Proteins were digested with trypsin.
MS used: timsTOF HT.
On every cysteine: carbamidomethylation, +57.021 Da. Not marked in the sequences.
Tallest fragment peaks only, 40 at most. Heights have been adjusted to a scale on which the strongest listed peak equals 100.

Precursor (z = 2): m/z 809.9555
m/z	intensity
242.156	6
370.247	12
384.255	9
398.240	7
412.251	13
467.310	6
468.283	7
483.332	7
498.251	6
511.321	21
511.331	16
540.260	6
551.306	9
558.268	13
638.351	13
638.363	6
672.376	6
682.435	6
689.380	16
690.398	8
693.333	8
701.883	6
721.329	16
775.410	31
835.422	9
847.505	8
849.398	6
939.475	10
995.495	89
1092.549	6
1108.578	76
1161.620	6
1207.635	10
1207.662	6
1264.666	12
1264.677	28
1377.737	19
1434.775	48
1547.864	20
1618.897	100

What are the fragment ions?
mz,ion
370.247,y3-H2O
412.251,b5
483.332,a6
498.251,y8++
511.321,b6
638.351,y5
689.380,y12++
775.410,y6
995.495,y8
1108.578,y9
1264.666,y11
1434.775,y13
1547.864,y14
1618.897,precursor

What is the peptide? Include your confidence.
ALGLGVLGYHSYLQK, very strong, 99%

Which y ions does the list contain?
y5, y6, y8, y9, y11, y12, y13 and y14.